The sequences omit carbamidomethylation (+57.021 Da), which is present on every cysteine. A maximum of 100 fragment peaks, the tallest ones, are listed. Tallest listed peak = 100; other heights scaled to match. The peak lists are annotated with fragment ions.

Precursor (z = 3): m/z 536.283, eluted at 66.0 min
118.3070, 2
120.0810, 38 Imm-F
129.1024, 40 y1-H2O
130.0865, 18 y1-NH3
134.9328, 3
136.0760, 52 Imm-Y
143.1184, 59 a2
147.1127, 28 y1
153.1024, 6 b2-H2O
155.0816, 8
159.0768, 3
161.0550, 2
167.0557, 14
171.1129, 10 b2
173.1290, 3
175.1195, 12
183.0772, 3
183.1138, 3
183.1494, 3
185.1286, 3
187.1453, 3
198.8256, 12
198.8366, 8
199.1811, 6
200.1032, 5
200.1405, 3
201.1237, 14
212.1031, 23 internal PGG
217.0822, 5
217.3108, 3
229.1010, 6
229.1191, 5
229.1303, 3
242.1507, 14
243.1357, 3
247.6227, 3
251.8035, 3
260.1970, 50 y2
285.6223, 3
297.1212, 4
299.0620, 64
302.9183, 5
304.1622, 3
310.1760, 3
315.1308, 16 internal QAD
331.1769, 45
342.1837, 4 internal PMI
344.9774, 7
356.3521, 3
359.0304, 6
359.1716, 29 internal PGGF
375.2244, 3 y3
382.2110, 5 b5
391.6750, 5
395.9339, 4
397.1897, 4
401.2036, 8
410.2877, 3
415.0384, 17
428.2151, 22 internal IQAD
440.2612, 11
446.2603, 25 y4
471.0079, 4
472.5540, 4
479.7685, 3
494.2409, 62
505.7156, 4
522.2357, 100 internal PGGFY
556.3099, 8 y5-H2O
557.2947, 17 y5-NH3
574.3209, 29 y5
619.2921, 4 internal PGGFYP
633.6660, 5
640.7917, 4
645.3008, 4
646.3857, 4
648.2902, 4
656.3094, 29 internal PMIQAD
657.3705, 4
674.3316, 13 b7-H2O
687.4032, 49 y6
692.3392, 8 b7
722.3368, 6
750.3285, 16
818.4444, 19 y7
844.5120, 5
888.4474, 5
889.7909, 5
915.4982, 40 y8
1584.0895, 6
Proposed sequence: GLPGGFYPMIQADIK
Confidence: very strong, 99%
Modifications: none; Monoisotopic mass: 1605.8225 Da; Share of listed intensity explained: 60%; Bond coverage: 10 of 14; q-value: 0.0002; Residues whose order the peaks leave open: G1-L2, P3-G5, F6-Y7

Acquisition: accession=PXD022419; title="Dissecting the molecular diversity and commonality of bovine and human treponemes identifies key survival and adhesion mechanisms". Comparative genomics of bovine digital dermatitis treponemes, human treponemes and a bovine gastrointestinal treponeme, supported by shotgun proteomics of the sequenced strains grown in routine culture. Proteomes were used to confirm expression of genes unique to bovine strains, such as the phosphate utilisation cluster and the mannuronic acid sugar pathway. The sample: organism: Treponema phagedenis; material: cell pellet. Proteolytic enzyme: trypsin. Instrument | Q Exactive.